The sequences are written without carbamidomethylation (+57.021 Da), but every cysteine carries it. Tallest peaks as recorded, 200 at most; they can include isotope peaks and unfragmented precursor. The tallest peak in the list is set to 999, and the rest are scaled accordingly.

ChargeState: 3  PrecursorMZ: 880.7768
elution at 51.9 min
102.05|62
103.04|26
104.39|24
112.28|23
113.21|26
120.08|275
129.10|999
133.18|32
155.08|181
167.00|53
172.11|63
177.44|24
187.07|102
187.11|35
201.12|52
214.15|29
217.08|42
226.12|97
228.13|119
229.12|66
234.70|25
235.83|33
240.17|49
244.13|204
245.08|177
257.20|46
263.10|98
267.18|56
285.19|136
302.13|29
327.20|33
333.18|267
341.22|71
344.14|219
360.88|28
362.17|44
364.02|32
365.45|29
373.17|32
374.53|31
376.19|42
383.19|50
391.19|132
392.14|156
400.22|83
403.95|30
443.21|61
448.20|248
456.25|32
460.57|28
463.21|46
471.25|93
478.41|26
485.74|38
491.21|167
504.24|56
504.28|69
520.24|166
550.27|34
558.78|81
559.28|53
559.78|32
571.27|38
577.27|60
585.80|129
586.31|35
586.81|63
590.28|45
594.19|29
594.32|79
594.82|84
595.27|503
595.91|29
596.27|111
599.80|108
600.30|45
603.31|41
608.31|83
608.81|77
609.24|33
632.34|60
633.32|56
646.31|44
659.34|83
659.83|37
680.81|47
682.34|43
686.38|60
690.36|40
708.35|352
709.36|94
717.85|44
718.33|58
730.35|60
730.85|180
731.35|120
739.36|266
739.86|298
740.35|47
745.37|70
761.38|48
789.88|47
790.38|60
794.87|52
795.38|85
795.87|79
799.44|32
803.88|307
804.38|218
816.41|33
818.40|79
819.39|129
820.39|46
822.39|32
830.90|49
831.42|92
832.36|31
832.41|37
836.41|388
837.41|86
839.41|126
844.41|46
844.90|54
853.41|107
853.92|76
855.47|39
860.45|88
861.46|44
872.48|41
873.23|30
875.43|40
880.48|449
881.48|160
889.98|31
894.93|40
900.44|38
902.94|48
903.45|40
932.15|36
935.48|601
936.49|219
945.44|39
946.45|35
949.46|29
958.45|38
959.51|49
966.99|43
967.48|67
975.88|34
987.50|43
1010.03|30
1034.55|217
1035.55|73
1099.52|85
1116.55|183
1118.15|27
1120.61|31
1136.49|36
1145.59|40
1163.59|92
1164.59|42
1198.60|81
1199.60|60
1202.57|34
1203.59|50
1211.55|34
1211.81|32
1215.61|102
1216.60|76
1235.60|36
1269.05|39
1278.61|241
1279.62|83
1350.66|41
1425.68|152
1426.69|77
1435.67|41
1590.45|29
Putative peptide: (carb)-KIDASKSVDEVFDEVVQIFDKEG [very strong, 99%]
Theoretical neutral mass: 2639.2966 Da
Precursor mass error: +4.5 ppm
Explained intensity: 63%
Organism: Homo sapiens
Observed mass: 2639.309 Da
Interpreted peaks: 102.05 (imm E) | 120.08 (imm F) | 172.11 (b1) | 187.07 (y2-18) | 187.11 (int SV) | 201.12 (int ID-28) | 217.08 (int DE-28) | 228.13 (int VQ) | 229.12 (int ID) | 244.13 (int DK) | 245.08 (int DE) | 257.20 (a2) | 263.10 (int FD) | 267.18 (b2-18) | 285.19 (b2) | 302.13 (int SVD) | 327.20 (int VVQ) | 333.18 (y3) | 341.22 (int VQI) | 344.14 (int VDE) | 373.17 (int DKE) | 376.19 (int EVF) | 383.19 (b3-17) | 391.19 (int FDK) | 392.14 (int FDE) | 400.22 (b3) | 443.21 (int VDEV) | 448.20 (y4) | 471.25 (b4) | 485.74 (b9-17^2) | 491.21 (int DEVF) | 504.24 (int QIFD) | 504.28 (int IFDK) | 520.24 (int FDKE) | 558.78 (b10^2) | 559.28 (b10^2 M+1) | 559.78 (b10^2 M+2) | 595.27 (y5) | 596.27 (y5 M+1) | 599.80 (b11-17^2) | 600.30 (b11-17^2 M+1) | 608.31 (b11^2) | 608.81 (b11^2 M+1) | 686.38 (b6) | 708.35 (y6) | 709.36 (y6 M+1) | 730.35 (b13-18^2) | 730.85 (b13-17^2) | 731.35 (b13-17^2 M+1) | 739.36 (b13^2) | 739.86 (b13^2 M+1) | 794.87 (b14-18^2) | 795.38 (b14-18^2 M+1) | 803.88 (b14^2) | 804.38 (b14^2 M+1) | 818.40 (y7-18) | 819.39 (y7-17) | 820.39 (y7-17 M+1) | 836.41 (y7) | 837.41 (y7 M+1) | 844.41 (b15-18^2) | 844.90 (b15-17^2) | 853.41 (b15^2) | 853.92 (b15^2 M+1) | 872.48 (b8) | 935.48 (y8) | 936.49 (y8 M+1) | 966.99 (b17^2) | 967.48 (b17^2 M+1) | 1034.55 (y9) | 1035.55 (y9 M+1) | 1099.52 (b10-17) | 1116.55 (b10) | 1163.59 (y10) | 1164.59 (y10 M+1) | 1198.60 (b11-17) | 1199.60 (b11-17 M+1) | 1215.61 (b11) | 1278.61 (y11) | 1279.62 (y11 M+1) | 1425.68 (y12) | 1426.69 (y12 M+1)

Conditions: Material from Homo sapiens was analysed. Ions fragmented via HCD.